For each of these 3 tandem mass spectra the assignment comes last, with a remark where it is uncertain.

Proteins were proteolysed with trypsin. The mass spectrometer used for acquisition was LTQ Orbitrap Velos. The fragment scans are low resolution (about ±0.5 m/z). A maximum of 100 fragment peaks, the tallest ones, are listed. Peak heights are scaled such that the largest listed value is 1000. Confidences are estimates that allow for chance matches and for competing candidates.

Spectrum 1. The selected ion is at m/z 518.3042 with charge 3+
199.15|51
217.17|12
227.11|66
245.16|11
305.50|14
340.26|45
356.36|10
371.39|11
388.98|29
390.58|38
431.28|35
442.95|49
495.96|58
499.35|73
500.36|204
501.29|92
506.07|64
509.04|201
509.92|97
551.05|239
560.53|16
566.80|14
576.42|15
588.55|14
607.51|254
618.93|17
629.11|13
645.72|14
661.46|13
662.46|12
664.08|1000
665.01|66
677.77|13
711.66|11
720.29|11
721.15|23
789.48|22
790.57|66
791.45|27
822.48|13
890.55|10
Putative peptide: no confident match

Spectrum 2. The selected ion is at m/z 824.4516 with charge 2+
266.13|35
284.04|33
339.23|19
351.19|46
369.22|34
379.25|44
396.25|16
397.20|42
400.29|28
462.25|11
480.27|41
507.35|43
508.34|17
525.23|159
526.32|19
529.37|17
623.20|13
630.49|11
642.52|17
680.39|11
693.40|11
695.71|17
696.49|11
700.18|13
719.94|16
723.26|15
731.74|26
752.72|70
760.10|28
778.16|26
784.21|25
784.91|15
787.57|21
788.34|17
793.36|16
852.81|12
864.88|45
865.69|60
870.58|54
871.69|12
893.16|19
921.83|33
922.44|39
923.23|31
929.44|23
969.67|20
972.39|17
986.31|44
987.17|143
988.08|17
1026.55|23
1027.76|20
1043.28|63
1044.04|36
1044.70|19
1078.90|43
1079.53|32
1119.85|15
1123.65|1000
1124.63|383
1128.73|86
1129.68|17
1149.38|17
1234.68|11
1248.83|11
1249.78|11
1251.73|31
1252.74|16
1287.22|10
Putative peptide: none found

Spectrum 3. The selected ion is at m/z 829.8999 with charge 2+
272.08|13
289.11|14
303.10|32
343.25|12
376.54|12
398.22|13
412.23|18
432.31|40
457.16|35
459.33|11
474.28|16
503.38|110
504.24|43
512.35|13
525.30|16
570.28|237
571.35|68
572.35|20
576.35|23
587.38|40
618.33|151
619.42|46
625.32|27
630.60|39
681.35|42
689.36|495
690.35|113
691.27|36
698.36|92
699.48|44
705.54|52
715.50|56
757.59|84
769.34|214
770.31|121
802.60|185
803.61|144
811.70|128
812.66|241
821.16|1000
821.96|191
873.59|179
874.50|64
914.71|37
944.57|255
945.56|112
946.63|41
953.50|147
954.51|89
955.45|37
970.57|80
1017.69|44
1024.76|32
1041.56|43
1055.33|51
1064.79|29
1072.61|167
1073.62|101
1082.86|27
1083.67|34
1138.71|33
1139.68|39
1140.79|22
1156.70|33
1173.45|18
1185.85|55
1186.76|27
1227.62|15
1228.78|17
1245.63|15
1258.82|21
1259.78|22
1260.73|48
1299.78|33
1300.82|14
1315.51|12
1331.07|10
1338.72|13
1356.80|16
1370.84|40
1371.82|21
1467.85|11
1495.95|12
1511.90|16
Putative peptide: [Acetyl]-QASNLETAIADAEQR (prob. 80%)
Annotated peaks: y3 (432.31), y4 (503.38), y5 (618.33), y6 (689.36), y7 (802.60), y8 (873.59), b9 (970.57), b10 (1041.56), b11 (1156.70), b7-NH3 (769.34), b9-NH3 (953.50), b11-H2O (1138.71), b11-NH3 (1139.68), b13-H2O (1338.72), p-H2O(2+) (821.16), y4 iso1 (504.24), y5 iso1 (619.42), y6 iso1 (690.35), b7-NH3 iso1 (770.31), y8 iso1 (874.50), b9-NH3 iso1 (954.51), b11-NH3 iso1 (1140.79)